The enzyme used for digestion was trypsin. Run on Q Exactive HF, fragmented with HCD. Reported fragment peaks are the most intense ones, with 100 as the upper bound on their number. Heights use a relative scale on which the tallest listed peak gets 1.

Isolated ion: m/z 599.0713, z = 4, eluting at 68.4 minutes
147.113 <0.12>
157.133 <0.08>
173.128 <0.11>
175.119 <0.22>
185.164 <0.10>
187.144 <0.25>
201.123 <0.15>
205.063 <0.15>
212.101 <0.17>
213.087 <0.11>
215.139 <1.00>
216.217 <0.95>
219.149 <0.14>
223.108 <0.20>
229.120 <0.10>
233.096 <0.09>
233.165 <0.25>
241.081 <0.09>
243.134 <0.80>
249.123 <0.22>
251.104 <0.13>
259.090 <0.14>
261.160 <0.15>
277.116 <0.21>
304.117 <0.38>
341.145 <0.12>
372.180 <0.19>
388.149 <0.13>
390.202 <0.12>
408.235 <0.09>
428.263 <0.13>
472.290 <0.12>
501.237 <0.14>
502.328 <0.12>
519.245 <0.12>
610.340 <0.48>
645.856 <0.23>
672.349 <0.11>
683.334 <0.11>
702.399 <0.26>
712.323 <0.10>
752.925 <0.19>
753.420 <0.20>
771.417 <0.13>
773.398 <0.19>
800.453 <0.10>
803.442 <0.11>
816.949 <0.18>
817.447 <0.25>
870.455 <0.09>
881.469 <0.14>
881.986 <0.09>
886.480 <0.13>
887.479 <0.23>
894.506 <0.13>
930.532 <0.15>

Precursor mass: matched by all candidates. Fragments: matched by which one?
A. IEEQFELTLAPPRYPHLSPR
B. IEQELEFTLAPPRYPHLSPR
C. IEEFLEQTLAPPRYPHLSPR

Choose C, IEEFLEQTLAPPRYPHLSPR. The b and y ions that match come to 8 for A, 7 for B and 11 for C.

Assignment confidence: 0.99
Annotation: 215.139 (a2) | 243.134 (b2) | 610.340 (y10^2) | 702.399 (y12^2) | 817.447 (y14^2 iso1) | 645.856 (y11^2) | 175.119 (y1) | 753.420 (y13^2 iso1) | 752.925 (y13^2) | 372.180 (b3) | 816.949 (y14^2) | 501.237 (b4-H2O) | 881.469 (y15^2) | 390.202 (int EFL) | 472.290 (y4) | 519.245 (b4)